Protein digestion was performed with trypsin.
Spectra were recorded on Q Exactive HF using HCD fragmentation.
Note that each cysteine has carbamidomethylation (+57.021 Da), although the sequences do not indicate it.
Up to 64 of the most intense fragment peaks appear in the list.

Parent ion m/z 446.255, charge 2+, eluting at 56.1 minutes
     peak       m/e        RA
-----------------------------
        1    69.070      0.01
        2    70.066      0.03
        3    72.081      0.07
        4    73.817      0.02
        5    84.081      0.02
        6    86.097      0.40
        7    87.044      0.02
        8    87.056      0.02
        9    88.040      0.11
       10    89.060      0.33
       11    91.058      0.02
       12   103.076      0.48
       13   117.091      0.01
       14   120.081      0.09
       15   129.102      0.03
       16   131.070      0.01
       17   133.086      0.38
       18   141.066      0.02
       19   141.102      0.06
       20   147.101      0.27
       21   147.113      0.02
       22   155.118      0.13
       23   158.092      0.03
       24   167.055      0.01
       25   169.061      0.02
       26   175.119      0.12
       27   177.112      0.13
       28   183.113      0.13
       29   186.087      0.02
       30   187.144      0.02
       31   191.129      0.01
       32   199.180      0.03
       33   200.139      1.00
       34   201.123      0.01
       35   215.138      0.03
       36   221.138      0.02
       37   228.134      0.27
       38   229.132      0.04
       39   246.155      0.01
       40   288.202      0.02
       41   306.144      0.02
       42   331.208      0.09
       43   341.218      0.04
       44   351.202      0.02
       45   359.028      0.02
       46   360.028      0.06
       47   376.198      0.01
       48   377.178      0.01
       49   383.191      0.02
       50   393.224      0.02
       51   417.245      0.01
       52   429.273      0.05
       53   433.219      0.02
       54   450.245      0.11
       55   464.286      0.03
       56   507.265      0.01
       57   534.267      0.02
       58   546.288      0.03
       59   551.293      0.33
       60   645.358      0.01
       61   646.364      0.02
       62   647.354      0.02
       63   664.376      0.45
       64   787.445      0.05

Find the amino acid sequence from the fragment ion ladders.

Precursor m/z 446.255, charge 2+, neutral mass 890.495 Da.

y ladder, starting at 19.018 for water plus a proton, read from the C-terminus:
y1 175.119: +156.101 = R
y2 246.155: +71.036 = A
y3 393.224: +147.069 = F
y4 450.245: +57.021 = G
y5 551.293: +101.048 = T
y6 664.376: +113.083 = L/I
From the last y ion to the intact peptide (MH+): 227.13 = a gap that may be A + R, or L/I + N, or Q + V (this step gives no order)

b ladder as read from the N-terminus, with a proton (1.007) as the base:
b2 228.134: +227.127 = a gap that may be A + R, or L/I + N, or Q + V (this step gives no order)
b3 341.218: +113.084 = L/I

What the steps support is (227.127 Da)LTGFAR; they leave the rest open. Mass does not tell L from I, so L stands for either.

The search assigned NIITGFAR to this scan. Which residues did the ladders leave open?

227.127 Da is NI, whose residues add up to 227.127.
The peptide's calculated mass is 890.497 Da.

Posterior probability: 99%
Annotated peaks:
imm L/I 86.097
a1 87.056
imm F 120.081
y1-NH3 158.092
y1 175.119
internal IT-CO 187.144
a2 200.139
internal IT 215.138
b2 228.134
y2-NH3 229.132
y2 246.155
internal TGF 306.144
b3 341.218
y3-NH3 376.198
y3 393.224
y4-NH3 433.219
y4 450.245
y5-NH3 534.267
y5 551.293
y6-NH3 647.354
y6 664.376